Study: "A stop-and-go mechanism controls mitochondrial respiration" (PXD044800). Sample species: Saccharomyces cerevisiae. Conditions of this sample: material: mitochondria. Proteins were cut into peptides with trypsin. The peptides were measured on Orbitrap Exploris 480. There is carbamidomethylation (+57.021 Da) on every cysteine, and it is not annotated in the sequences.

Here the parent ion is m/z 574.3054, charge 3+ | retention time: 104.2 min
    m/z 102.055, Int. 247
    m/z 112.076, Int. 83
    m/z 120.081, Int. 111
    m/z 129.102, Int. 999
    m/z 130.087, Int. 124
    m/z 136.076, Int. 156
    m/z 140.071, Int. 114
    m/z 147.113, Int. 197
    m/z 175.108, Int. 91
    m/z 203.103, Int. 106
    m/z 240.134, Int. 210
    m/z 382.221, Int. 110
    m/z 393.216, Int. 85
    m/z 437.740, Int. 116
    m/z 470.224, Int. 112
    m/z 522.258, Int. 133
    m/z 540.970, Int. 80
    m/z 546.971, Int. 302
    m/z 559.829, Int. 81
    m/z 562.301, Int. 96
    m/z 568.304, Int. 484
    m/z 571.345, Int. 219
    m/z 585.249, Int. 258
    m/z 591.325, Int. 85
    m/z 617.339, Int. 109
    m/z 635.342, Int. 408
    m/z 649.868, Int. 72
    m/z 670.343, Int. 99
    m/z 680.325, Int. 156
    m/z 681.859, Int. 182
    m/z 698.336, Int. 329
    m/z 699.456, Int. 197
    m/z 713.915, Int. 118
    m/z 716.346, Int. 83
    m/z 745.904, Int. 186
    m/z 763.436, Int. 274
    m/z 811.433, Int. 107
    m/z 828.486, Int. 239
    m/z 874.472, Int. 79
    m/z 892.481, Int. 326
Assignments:
147.113 y1+ +K
393.216 y3+ +M[+15.9949]V
522.258 y4+ +E
635.342 y5+ +L
763.436 y6+ +K
382.221 y6++
892.481 y7+ +E
559.829 y9++ +LI
617.339 y10++ +D
681.859 y11++ +E
745.904 y12++ +K
716.346 b6+
129.102 y1-H2O+
130.087 y1-NH3+
571.345 y5-CH4SO+
828.486 y7-CH4SO+
874.472 y7-H2O+
437.740 y7-H2O++
713.915 y12-CH4SO++
470.224 b4-H2O+
585.249 b5-H2O+
698.336 b6-H2O+
591.325 b10-H2O++
102.055 a1+
203.103 a2+
568.304 precursor-H2O+++
Possible identities:
1. ETKEDLIEKLEM[+15.9949]VK: very high, 99%
PTMs: oxidation on M12 | Monoisotopic mass: 1719.8965 Da | Error: -1.2 ppm